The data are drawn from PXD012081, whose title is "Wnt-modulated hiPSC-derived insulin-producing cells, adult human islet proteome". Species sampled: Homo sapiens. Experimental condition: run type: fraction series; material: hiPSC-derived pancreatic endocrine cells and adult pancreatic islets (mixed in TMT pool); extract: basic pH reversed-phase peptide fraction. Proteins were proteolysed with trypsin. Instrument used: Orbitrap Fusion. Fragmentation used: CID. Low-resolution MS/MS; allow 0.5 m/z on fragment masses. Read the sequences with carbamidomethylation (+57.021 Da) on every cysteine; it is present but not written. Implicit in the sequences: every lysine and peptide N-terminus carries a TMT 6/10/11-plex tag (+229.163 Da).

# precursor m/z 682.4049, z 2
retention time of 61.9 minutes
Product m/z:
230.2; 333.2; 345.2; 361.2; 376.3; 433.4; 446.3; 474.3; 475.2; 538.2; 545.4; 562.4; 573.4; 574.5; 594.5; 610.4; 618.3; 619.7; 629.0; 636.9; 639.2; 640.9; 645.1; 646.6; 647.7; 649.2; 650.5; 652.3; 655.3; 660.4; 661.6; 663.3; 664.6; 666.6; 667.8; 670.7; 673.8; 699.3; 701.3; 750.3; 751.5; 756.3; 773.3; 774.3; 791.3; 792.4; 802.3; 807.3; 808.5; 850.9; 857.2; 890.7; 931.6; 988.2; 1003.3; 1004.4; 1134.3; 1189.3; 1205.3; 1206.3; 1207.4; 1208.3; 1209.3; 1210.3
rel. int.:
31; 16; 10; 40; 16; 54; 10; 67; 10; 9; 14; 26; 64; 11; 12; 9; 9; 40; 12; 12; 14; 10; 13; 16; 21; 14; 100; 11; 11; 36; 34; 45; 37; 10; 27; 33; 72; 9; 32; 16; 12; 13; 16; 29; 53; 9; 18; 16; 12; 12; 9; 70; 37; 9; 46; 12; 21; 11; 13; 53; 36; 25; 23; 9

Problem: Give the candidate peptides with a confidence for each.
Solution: MLVQTEGK
Confidence: 99%
Not ruled out: -

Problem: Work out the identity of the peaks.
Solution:
333.2  a(1)
361.2  b(1)
376.3  y(1)
433.4  y(2)
446.3  a(2)
474.3  b(2)
475.2  b(2) isotope
545.4  a(3) or y(3)-NH3
562.4  y(3)
573.4  b(3)
574.5  b(3) isotope
663.3  y(4)
673.8  prec-H2O(2+)
701.3  b(4)
791.3  y(5)
792.4  y(5) isotope
802.3  b(5)
890.7  y(6)
931.6  b(6)
1003.3  y(7)
1004.4  y(7) isotope

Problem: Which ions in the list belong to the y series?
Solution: y1, y2, y3, y4, y5, y6 and y7.